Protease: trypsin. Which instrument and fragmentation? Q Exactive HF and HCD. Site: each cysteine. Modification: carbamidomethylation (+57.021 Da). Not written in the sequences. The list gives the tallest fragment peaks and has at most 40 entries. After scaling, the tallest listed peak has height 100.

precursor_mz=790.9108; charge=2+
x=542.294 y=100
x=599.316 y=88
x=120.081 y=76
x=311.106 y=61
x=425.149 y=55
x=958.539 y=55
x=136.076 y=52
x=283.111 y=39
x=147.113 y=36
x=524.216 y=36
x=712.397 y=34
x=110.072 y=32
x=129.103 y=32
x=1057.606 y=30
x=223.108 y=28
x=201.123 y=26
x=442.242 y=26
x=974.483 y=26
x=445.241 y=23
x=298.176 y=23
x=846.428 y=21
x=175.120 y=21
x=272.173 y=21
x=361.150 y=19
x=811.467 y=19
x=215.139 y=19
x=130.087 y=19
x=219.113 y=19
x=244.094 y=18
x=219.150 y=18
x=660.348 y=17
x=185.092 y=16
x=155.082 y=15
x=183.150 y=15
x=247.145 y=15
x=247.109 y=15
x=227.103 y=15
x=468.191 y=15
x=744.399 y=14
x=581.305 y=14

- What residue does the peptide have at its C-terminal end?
  K = lysine.

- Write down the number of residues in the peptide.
  Residue count: 15.

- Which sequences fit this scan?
  - M(ox)YNVVFVLGPPGSGK, 99%

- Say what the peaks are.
  120.081 = F immonium | 129.103 = y1-H2O | 130.087 = y1-NH3 | 136.076 = Y immonium | 147.113 = y1 | 155.082 = GP internal | 219.150 = VF-CO internal | 247.109 = b2-CH4SO | 247.145 = VF internal | 283.111 = a2 | 311.106 = b2 | 361.150 = b3-CH4SO | 425.149 = b3 | 445.241 = y5 | 524.216 = b4 | 542.294 = y6 | 581.305 = y7-H2O | 599.316 = y7 | 712.397 = y8 | 811.467 = y9 | 958.539 = y10 | 1057.606 = y11

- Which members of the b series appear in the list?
  b2, b3 and b4.

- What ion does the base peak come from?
  m/z 542.294 represents y6, namely the last 6 residues (PPGSGK), charge 1+.

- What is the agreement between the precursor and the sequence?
  Compared with the calculated m/z (790.9107), the error amounts to +0.1 ppm.

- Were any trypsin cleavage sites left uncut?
  No.